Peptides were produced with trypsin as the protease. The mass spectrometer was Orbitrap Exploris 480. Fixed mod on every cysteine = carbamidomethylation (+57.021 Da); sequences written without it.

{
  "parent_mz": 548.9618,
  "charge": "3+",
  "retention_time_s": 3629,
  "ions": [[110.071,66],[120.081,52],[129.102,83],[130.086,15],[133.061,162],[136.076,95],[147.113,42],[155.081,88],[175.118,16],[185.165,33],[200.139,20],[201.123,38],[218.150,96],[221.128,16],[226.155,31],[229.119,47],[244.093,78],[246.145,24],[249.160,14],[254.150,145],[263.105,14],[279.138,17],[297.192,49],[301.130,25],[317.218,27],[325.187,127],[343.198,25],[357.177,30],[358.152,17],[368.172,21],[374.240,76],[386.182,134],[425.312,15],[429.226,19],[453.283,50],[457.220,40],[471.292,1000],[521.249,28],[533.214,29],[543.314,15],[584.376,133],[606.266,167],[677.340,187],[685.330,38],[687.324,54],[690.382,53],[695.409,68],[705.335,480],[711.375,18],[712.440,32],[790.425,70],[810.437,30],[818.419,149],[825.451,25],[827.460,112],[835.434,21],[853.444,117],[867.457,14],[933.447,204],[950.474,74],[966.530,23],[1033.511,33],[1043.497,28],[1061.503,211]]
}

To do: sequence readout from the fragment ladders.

The precursor m/z of 548.9618 at charge 3+ translates to a neutral mass of 1643.864 Da.

The y series is read from the C-terminus and starts from water plus a proton (19.018):
y1 147.113: +128.095 = K
y2 218.150: +71.037 = A
y3 317.218: +99.068 = V
y4 374.240: +57.022 = G
y5 471.292: +97.052 = P
y6 584.376: +113.084 = L/I
y7 712.440: +128.064 = Q
y8 827.460: +115.020 = D
From the last y ion up to MH+: 817.41 = residues left unassigned

Reading the b ions from the N-terminus, with a proton (1.007) as the start:
b? 386.182: +385.175 = residues left unassigned
b? 606.266: +220.084 = a gap (could be G + Y, in either order)
b? 705.335: +99.069 = V
b? 818.419: +113.084 = L/I
b? 933.447: +115.028 = D
b? 1061.503: +128.056 = Q

The steps fix [gap 385.175][gap 220.084]VLDQLPGVAK, where a mass stands for residues that they leave open. Each L may be isoleucine.

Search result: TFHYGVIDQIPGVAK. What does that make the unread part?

TFH accounts for the 385.175 gap (calc. 385.175).
YG accounts for the 220.084 gap (calc. 220.085).
Its calculated mass is 1643.867 Da, and the precursor gives 1643.864.

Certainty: 0.99
Annotation:
Imm-H: 110.071
Imm-F: 120.081
y1-H2O: 129.102
y1-NH3: 130.086
Imm-Y: 136.076
y1: 147.113
int. PG: 155.081
y2-H2O: 200.139
y2-NH3: 201.123
y2: 218.150
a2: 221.128
int. ID: 229.119
int. DQ: 244.093
int. PGV: 254.150
int. HY: 301.130
y3: 317.218
int. PGVA: 325.187
int. IDQ: 357.177
int. HYG: 358.152
b3-H2O: 368.172
y4: 374.240
b3: 386.182
int. HYGV: 457.220
y5: 471.292
y6: 584.376
b5: 606.266
a6: 677.340
b6-H2O: 687.324
y7-NH3: 695.409
b6: 705.335
y7: 712.440
a7: 790.425
y8-NH3: 810.437
b7: 818.419
y8: 827.460
b8: 933.447
a9: 1033.511
b9-H2O: 1043.497
b9: 1061.503